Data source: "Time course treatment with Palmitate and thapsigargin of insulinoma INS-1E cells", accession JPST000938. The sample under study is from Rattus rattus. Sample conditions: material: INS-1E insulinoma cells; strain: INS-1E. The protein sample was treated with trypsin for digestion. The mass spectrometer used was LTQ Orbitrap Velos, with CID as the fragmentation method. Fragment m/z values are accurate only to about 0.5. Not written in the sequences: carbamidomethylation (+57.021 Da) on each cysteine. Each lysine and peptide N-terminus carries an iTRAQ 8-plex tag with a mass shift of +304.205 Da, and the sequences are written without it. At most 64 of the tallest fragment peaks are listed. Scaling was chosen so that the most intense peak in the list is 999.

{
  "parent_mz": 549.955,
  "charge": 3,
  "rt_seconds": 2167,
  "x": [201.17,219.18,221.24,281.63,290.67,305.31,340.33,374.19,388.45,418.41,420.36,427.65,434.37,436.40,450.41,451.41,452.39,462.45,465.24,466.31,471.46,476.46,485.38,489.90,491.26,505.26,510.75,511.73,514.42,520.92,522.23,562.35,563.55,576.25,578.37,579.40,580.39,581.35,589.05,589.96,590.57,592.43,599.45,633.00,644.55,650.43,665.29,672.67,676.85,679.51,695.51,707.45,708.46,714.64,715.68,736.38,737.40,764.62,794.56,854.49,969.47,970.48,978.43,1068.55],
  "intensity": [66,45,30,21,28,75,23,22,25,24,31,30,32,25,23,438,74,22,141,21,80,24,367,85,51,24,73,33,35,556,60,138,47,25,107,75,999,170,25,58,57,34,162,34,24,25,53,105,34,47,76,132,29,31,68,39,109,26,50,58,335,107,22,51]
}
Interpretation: CLEM[Oxidation]DVEK - very strong
Elemental formula: C55[13C]14H118N16[15N]2O23S2; Share of listed intensity explained: 60%; Backbone bonds with an ion: 7 of 7; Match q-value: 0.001; Precursor neutral mass: 1646.843 Da
What each peak is:
m/z 434.37: y1-NH3
m/z 451.41: y1
m/z 452.39: y1 isotope
m/z 465.24: b1
m/z 466.31: b1 isotope
m/z 471.46: y5^2
m/z 485.38: b5^2
m/z 562.35: y2-H2O
m/z 563.55: y2-H2O isotope
m/z 578.37: b2
m/z 580.39: y2
m/z 581.35: y2 isotope
m/z 592.43: y7^2
m/z 599.45: b7^2
m/z 707.45: b3
m/z 708.46: b3 isotope
m/z 794.56: y4
m/z 854.49: b4
m/z 969.47: b5
m/z 970.48: b5 isotope
m/z 1068.55: b6